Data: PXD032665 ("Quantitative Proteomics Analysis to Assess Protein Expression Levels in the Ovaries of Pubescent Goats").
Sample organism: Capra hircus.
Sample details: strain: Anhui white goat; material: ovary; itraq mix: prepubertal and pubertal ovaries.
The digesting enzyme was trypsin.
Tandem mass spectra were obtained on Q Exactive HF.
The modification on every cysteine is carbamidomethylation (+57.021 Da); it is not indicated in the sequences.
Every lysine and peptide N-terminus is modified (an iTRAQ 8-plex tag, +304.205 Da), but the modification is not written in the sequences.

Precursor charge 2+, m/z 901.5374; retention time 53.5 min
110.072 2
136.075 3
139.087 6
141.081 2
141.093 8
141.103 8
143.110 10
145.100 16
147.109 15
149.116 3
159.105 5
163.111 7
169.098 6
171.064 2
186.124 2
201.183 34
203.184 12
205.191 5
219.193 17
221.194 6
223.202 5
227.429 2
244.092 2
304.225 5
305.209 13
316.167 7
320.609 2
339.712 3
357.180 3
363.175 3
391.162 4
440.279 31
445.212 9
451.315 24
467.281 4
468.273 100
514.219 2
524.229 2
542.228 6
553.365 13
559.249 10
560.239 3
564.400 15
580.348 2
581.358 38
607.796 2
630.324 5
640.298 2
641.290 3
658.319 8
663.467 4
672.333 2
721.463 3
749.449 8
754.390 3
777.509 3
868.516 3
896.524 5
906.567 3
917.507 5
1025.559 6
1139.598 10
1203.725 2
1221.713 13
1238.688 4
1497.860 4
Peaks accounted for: 468.27 -> b1 | 581.36 -> b2 | 440.28 -> a1 | 451.32 -> y1 | 564.40 -> y2 | 1221.71 -> y8 | 305.21 -> tag ion | 553.37 -> a2 | 1139.60 -> b7 | 559.25 -> int(PAFEN) | 658.32 -> int(PAFENV) | 141.10 -> int(PA-CO) | 749.45 -> b4 | 316.17 -> int(PAF) | 169.10 -> int(PA) | 1025.56 -> b6 | 896.52 -> b5 | 663.47 -> y3 | 391.16 -> int(FEN) | 777.51 -> y4 | 868.52 -> a5 | 136.08 -> Imm-Y | 906.57 -> y5 | 244.09 -> int(EN)
Proposed sequence: YLPAFENVLK (99%)
PTMs: only the fixed ones
Chemical formula: C72[13C]14H136N18[15N]2O21
Theoretical neutral mass: 1801.0599 Da
Precursor error: +0.2 ppm
Intensity explained: 59%